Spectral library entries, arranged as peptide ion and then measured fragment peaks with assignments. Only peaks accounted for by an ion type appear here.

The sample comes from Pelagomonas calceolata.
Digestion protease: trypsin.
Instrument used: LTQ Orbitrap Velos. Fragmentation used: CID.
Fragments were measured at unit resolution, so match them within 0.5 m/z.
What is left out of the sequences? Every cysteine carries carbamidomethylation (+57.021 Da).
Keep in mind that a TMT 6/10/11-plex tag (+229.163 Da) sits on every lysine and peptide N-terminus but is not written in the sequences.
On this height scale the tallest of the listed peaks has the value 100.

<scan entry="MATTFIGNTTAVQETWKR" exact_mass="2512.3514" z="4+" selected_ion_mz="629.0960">
<mz>410.5 447.9 475.0 539.0 574.8 584.1 588.3 634.4 674.7 725.1 781.5 810.8 858.0 894.5 898.5 951.6</mz>
<intensity>10 35 10 11 12 62 37 18 97 18 100 89 11 20 10 8</intensity>
<ann>"y4++" "b6++" "y5++" "y6++" "b9-H2O++" "b9++" "y7++" "b4 or b10++" "y9++" "y10++" "b5" "y12++" "y13-H2O++" "b6" "b15++" "b7"</ann>
</scan>
Certainty: 0.99